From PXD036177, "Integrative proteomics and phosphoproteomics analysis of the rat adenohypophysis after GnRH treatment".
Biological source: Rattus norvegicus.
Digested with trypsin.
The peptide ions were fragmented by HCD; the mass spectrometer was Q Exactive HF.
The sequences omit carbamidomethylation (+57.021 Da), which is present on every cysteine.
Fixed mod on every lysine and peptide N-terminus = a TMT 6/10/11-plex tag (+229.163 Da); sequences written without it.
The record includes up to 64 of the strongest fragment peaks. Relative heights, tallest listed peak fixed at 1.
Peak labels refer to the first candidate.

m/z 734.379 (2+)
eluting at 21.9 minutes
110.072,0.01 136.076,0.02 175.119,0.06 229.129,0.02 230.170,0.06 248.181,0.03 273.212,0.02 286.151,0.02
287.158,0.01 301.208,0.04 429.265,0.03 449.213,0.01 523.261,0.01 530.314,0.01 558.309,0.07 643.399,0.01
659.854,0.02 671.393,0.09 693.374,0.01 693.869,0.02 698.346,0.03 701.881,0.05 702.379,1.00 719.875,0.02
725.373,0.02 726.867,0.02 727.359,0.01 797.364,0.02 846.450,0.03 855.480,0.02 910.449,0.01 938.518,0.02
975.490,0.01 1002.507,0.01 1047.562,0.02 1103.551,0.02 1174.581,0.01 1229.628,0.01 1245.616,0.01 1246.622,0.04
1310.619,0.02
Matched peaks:
immonium Y	136.076
y1	175.119
cleaved tag	230.170
a1	273.212
y2-NH3	286.151
b1	301.208
b2	429.265
y3-NH3	449.213
a3	530.314
b3	558.309
a4	643.399
b4	671.393
precursor-CH4SO^2	702.379
precursor-H2O^2	725.373
y6	797.364
y7-CH4SO	846.450
b6	855.480
y7	910.449
b7-CH4SO	938.518
y8-CH4SO	975.490
b7	1002.507
y9-CH4SO	1103.551
Likeliest peptide: AQELPSM(ox)YQR, probability 0.98
Chemical formula: C60[13C]4H103N16[15N]O20S
Calculated mass: 1466.7391 Da
Bond coverage: 7 of 9
Protein: Prohibitin-2 (Phb2, Q5XIH7)
Protein's organism: Rattus norvegicus
Termini: one end was not made by the enzyme
Order not fixed by the main ion series: P5-S6, Y8-Q9